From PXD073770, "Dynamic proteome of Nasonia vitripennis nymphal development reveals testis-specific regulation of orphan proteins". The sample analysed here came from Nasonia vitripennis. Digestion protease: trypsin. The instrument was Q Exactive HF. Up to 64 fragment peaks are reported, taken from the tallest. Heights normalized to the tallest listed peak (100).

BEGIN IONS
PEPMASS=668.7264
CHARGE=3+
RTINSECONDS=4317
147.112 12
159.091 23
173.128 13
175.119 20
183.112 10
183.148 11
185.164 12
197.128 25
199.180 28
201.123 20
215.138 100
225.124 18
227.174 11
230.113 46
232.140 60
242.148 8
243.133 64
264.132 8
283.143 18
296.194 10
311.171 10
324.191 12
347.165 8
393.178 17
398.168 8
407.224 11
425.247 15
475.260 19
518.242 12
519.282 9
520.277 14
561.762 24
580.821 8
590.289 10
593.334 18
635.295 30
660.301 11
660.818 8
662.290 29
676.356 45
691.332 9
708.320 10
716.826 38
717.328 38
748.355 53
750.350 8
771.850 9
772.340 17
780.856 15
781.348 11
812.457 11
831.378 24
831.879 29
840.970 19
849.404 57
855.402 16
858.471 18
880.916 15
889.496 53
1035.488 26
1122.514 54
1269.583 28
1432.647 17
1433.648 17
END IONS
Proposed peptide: ILPGPNLRPVVTEVVSSAR
Estimated confidence: strong
Runners-up: none
Theoretical neutral mass: 2003.1528 Da
Matched intensity: 12%
Bonds covered: 5 of 18
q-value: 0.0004
Precursor neutral mass: 2003.157 Da
Residues the ladder does not order: P5-V14, V15-A18
Assigned peaks: y1 (175.12); a2 (199.18); b2 (227.17); y5 (519.28); y17(3+) (593.33); y15(2+) (812.46); y16(2+) (840.97); y17(2+) (889.50)
Likely interfering peptide: ELVTQYFSWTGTDKDGR/3 at m/z 668.32, with y2 (232.14); b2 (243.13); y3 (347.17); y4 (475.26); y5 (590.29); y6 (691.33); y7 (748.36); y8 (849.40); y10 (1122.51); y11 (1269.58); y12 (1432.65)